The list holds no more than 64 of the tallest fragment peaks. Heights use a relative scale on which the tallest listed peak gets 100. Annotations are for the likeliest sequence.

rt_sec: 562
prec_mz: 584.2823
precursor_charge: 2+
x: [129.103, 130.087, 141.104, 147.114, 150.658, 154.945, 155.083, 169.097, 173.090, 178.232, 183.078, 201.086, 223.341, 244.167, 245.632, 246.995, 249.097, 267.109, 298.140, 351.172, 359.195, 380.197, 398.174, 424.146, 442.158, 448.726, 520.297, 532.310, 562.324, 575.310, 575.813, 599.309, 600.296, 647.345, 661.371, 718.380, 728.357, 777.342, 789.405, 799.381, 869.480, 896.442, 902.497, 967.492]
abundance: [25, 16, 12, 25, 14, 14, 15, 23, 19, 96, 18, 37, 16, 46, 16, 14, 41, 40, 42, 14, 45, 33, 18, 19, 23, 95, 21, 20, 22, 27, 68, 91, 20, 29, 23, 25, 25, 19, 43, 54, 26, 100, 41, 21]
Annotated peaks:
y1 +K	147.114
y2 +P	244.167
y5 +PEE	599.309
y6 +E	728.357
y7 +A	799.381
y8 +P	896.442
y8^2	448.726
y9 +A	967.492
b2 +EA	201.086
y1-H2O	129.103
y1-NH3	130.087
b2-H2O	183.078
b4-H2O	351.172
b8-H2O	777.342
a2	173.090
PAE internal	298.140
Possible identities:
1) EAAPAEPEEPK - 0.99
Modifications: none
Calculated mass: 1166.5455 Da
Cleavages seen: 7 of 10
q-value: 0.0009
Protein match: Uncharacterized protein (I4F81_007546, A0ACC3C4V4)
Residues: 246-256
Neutral mass: 1166.550 Da
Residues whose order the peaks leave open: E1-A2, P7-E9

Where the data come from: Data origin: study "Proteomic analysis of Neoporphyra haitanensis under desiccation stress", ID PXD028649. Species of origin: Pyropia haitanensis. The study asks how the intertidal red alga Neoporphyra haitanensis responds at the protein level to desiccation and rehydration cycling. Thalli were air-dried to set relative water contents and then rehydrated. These runs compare fully hydrated thalli with thalli dried to 5% relative water content, using label-free proteomics. Sample conditions: material: thalli; treatment: hydrated (control). Digestion: trypsin. Spectra from Orbitrap Fusion Lumos, fragmentation method HCD.